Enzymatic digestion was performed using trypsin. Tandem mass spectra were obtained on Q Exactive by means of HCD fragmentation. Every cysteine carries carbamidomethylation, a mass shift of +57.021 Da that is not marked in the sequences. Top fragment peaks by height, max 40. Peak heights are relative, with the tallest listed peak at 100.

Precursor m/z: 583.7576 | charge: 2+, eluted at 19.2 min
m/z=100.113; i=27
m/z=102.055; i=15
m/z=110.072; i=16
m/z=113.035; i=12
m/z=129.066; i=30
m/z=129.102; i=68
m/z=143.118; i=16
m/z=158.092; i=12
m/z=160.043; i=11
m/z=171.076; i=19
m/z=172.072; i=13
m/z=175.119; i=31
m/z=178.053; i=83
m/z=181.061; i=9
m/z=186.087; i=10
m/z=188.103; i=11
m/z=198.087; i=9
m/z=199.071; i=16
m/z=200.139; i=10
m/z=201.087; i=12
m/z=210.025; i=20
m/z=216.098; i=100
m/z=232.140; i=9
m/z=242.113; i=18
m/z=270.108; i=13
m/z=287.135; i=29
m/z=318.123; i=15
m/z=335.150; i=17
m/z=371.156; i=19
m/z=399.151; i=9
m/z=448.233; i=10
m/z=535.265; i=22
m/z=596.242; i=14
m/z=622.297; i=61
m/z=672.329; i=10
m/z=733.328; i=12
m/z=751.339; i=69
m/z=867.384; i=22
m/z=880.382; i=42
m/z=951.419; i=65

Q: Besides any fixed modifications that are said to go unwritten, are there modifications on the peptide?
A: Negative.

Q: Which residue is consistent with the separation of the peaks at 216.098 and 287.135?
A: Gap: 71.037 | Match: alanine (A) | Residue mass: 71.037

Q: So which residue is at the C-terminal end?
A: The residue is arginine (R).

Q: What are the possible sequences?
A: TNAEESSICR (0.99)

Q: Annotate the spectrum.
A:
* 102.055 = Imm-E
* 158.092 = y1-NH3
* 175.119 = y1
* 186.087 = internal NA
* 188.103 = a2
* 198.087 = b2-H2O
* 199.071 = b2-NH3
* 201.087 = internal AE
* 216.098 = b2
* 270.108 = b3-NH3
* 287.135 = b3
* 318.123 = y2-NH3
* 335.150 = y2
* 399.151 = b4-NH3
* 448.233 = y3
* 535.265 = y4
* 622.297 = y5
* 733.328 = y6-H2O
* 751.339 = y6
* 880.382 = y7
* 951.419 = y8